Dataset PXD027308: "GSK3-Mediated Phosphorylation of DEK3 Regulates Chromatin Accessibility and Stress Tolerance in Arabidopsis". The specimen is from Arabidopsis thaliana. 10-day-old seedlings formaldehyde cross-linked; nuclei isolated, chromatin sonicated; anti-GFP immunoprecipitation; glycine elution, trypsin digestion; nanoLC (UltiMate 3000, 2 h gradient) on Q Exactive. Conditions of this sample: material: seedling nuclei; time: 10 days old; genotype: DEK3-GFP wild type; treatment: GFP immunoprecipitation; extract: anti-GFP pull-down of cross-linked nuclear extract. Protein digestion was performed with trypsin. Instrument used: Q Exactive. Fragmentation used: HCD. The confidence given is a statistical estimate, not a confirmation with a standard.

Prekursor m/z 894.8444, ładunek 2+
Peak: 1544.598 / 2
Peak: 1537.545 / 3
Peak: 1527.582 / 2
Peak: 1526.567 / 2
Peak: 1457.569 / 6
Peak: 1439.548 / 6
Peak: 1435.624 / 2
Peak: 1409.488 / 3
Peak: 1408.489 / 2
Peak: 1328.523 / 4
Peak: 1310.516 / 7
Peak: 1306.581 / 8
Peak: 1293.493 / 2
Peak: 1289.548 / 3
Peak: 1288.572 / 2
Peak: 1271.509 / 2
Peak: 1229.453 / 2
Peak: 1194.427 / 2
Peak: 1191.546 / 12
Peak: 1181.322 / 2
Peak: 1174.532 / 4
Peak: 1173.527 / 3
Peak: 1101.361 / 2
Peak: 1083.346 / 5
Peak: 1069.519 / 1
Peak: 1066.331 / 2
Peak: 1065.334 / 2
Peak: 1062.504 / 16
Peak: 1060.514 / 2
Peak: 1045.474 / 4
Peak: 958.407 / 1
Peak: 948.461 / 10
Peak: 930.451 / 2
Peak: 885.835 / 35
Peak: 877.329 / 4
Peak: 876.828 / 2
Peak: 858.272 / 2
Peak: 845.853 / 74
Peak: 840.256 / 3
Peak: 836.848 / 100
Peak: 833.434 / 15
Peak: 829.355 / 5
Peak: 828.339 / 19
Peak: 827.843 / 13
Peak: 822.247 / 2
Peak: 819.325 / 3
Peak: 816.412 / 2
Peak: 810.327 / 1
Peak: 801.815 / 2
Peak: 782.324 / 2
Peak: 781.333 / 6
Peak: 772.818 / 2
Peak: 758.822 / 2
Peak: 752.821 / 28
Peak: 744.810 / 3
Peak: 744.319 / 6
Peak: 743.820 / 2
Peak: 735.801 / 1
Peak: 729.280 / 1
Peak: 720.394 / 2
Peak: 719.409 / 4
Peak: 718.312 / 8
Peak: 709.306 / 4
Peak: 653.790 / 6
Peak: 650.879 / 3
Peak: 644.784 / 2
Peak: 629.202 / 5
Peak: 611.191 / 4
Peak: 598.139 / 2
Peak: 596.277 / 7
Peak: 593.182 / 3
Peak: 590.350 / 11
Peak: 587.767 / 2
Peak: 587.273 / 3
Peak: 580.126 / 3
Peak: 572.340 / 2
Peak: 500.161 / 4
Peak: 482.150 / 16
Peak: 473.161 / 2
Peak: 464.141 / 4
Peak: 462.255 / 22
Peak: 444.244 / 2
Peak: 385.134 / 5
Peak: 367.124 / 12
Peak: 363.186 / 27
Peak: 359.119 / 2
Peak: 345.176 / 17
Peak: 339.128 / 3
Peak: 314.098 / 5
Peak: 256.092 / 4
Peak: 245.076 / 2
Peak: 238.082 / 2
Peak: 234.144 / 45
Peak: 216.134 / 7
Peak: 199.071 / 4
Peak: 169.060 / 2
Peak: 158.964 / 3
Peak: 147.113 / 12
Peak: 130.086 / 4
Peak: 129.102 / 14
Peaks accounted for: 147.113 -> y1 | 234.144 -> y2 | 363.186 -> y3 | 462.255 -> y4 | 590.350 -> y5 | 833.434 -> y7 | 948.461 -> y8 | 1062.504 -> y9 | 1191.546 -> y10 | 596.277 -> y10++ | 1306.581 -> y11 | 653.790 -> y11++ | 1435.624 -> y12 | 718.312 -> y12++ | 801.815 -> y13++ | 598.139 -> b5 | 129.102 -> y1-H2O | 130.086 -> y1-NH3 | 216.134 -> y2-H2O | 345.176 -> y3-H2O | 444.244 -> y4-H2O | 572.340 -> y5-H2O | 816.412 -> y7-NH3 | 930.451 -> y8-H2O | 1045.474 -> y9-NH3 | 1173.527 -> y10-H2O | 587.273 -> y10-H2O++ | 587.767 -> y10-NH3++ | 1288.572 -> y11-H2O | 1289.548 -> y11-NH3 | 644.784 -> y11-H2O++ | 709.306 -> y12-H2O++ | 752.821 -> y13-H3PO4++ | 781.333 -> y14-H3PO4++ | 169.060 -> b2-H2O | 256.092 -> b3-H3PO4 | 385.134 -> b4-H3PO4 | 500.161 -> b5-H3PO4 | 580.126 -> b5-H2O | 629.202 -> b6-H3PO4 | 858.272 -> b8-H3PO4 | 1101.361 -> b10-H3PO4 | 1181.322 -> b10-H2O | 1229.453 -> b11-H3PO4 | 1328.523 -> b12-H3PO4 | 1408.489 -> b12-H2O | 1457.569 -> b13-H3PO4 | 729.280 -> b13-H3PO4++ | 1544.598 -> b14-H3PO4 | 845.853 -> prec-H3PO4++ | 885.835 -> prec-H2O++ | 245.076 -> ED internal | 359.119 -> DEN internal | 473.161 -> ENDN internal | 1174.532 -> y10-H2O isotope | 1409.488 -> b12-H2O isotope
Putative IDs: {"EGS(+79.97)EDENDNEKVESK": "confident"}
Modified residues: phosphorylation on S3; Monoisotopic mass: 1787.6735 Da; Precursor mass error: +0.4 ppm; Explained intensity: 63%; Backbone bonds with an ion: 12 of 14; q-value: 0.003; Order not shown by the fragments: E1-G2, N9-E10